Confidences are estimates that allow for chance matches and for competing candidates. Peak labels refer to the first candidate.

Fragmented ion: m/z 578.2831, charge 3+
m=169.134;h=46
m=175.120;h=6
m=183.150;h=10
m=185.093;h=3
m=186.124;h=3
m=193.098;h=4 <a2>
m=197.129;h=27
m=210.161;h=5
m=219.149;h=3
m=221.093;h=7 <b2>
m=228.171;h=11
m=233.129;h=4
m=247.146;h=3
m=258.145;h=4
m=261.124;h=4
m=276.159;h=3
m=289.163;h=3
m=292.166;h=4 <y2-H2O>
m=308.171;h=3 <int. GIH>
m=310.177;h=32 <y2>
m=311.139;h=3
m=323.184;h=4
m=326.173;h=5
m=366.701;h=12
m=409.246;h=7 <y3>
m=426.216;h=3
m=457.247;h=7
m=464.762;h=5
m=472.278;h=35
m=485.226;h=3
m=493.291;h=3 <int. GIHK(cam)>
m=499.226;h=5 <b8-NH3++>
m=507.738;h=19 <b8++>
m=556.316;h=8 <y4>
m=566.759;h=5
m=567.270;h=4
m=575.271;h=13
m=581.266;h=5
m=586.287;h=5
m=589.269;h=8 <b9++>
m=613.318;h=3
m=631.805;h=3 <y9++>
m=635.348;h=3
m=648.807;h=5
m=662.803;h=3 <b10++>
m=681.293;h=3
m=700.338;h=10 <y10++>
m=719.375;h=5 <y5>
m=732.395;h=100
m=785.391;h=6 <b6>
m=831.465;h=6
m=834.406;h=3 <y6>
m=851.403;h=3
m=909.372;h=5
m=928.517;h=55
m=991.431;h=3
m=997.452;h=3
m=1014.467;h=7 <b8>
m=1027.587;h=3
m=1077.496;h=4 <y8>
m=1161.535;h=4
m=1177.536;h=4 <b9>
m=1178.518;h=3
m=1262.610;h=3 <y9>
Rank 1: YGIHK(cam)ENDYFVYK (0.85)
Calculated monoisotopic mass: 1731.8257 Da
Precursor error: +1.0 ppm
Backbone bonds with an ion: 10 of 12
Measured neutral mass: 1731.827 Da
Residues whose order the peaks leave open: Y1-G2, Y12-K13

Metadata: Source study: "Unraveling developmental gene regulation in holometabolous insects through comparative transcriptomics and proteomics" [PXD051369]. Organism of origin: Bombyx mori. Recorded for this sample: material: whole animal; time: pupa, day 3 post-pupation; stage: pupa. The peptides come from proteins digested with trypsin. The measurements used Orbitrap Exploris 480 as the mass spectrometer and HCD for fragmentation.